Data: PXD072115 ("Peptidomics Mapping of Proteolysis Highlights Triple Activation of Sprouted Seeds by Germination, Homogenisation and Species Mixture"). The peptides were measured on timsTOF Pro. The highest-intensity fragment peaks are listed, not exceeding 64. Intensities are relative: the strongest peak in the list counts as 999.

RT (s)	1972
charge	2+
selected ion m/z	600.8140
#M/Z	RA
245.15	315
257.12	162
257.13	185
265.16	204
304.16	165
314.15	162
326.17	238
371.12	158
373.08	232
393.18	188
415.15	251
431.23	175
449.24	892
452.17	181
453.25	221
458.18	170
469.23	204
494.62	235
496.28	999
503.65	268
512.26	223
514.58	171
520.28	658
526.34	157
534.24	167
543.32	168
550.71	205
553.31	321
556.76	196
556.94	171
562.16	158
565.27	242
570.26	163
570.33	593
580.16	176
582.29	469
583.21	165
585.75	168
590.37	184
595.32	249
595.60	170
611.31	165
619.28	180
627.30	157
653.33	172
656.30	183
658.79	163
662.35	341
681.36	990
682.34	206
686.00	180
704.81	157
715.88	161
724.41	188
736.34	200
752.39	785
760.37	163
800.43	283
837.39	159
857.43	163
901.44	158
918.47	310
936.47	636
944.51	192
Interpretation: AGQPVEVAPSFV
P(correct): 99%
Alternative assignments: none in contention
Elemental formula: C55H85N13O17; Monoisotopic mass: 1199.6186 Da; Precursor error: -4.3 ppm; Explained intensity: 42%; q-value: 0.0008; Protein: NADPH-dependent aldehyde reductase 1, chloroplastic-like (LOC101506833, A0A1S2XVM2); Position in protein: 287-298; Neutral mass: 1199.613 Da; Order not fixed by the main ion series: A1-Q3, P4-V5, P9-S10, F11-V12
What each peak is: 265.16 (y2 +FV), 449.24 (y4 +PS), 520.28 (y5 +A), 944.51 (y9), 257.13 (b3 +AGQ), 453.25 (b5 +PV), 582.29 (b6 +E), 681.36 (b7 +V), 752.39 (b8 +A), 936.47 (b10 +PS), 431.23 (y4-H2O), 565.27 (b6-NH3), 918.47 (b10-H2O), 326.17 (int. PVE), 496.28 (int. PVEVA)